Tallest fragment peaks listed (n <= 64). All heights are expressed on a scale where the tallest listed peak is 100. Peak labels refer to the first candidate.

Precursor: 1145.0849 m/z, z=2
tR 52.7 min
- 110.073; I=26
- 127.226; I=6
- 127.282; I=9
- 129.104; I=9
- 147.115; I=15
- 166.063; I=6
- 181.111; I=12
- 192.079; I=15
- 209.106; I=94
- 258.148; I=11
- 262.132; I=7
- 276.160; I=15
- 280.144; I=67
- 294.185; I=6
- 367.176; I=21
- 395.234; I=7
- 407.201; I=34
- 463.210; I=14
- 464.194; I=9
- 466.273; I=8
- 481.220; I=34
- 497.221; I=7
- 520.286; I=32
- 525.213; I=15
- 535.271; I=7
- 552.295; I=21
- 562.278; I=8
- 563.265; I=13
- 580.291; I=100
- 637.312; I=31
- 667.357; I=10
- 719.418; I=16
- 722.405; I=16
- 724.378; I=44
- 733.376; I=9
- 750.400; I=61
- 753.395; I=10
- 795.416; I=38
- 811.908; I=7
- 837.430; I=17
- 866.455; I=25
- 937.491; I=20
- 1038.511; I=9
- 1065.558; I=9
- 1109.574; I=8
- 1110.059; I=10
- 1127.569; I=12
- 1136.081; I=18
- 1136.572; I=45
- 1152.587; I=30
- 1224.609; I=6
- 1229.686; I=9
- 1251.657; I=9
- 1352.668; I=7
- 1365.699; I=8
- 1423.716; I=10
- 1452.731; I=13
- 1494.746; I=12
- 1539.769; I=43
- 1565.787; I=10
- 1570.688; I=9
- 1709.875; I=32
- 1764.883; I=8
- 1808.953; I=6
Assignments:
ion	m/z
immonium H	110.073
y1-H2O	129.104
y1	147.115
a2	181.111
b2	209.106
y2-H2O	258.148
b3-H2O	262.132
y2	276.160
b3	280.144
b4	367.176
y3	407.201
b5-H2O	463.210
b5-NH3	464.194
b5	481.220
y4	520.286
a6	552.295
b6-H2O	562.278
b6-NH3	563.265
b6	580.291
b7	637.312
y5	667.357
a8	722.405
y6	724.378
b8-NH3	733.376
b8	750.400
y7	795.416
b18(2+)	811.908
b9	837.430
y8	866.455
y9	937.491
b11	1038.511
y10	1065.558
prec-H2O(2+)	1136.081
prec-NH3(2+)	1136.572
y11	1152.587
b13	1224.609
y12	1251.657
b14	1352.668
y13	1365.699
b15	1423.716
y14	1452.731
b16	1494.746
y15	1539.769
b17	1565.787
y17	1709.875
y18	1808.953
Best hit: AHASNVGISSNVSQAAAGFLMEK
ID confidence: secure
Modifications: none
Calculated monoisotopic mass: 2288.1219 Da
Mass error: +14.5 ppm
Bonds covered: 21 of 22
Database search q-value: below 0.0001
Protein match: Phosphoglycerate kinase (pgk, A0A9Q3SV66)

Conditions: Sample details: material: bacterial cells; medium: meat simulation medium; time: exponential growth phase. Enzyme: trypsin. The measurements used Q Exactive HF-X as the mass spectrometer and HCD for fragmentation.